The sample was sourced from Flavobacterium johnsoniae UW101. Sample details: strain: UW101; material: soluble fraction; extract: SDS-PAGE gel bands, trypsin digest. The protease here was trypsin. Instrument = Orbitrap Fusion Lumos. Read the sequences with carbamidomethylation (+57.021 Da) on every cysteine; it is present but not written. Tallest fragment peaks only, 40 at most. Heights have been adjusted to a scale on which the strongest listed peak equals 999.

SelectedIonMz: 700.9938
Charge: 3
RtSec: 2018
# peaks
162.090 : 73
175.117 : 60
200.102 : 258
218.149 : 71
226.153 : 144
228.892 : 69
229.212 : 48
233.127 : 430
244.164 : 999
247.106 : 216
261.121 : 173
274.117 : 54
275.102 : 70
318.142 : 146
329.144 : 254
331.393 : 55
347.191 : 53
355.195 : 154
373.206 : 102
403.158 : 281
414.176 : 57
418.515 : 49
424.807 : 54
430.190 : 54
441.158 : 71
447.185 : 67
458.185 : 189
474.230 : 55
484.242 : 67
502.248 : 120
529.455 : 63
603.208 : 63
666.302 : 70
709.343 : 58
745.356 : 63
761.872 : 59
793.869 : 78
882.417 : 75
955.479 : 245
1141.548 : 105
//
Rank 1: [Gln->pyro-Glu]-QYQITM[Oxidation]LDNLHNFHEAK (confidence 90%)
PTMs: cyclisation to pyroglutamate on the N-terminus and oxidation on M6 | Elemental formula: C93H137N25O29S | Intensity explained: 15% | Bonds covered: 6 of 16 | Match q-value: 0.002 | Protein: Fused isobutyryl-CoA mutase (icmF, A5FHG1) | Location: 1081-1097 | Stretches of unproven order: Q1-Y2, I4-L10, N12-H14, A16-K17
Assigned peaks:
* 218.149 = y2
* 247.106 = a2
* 275.102 = b2
* 347.191 = y3
* 403.158 = b3
* 745.356 = y6
* 882.417 = y7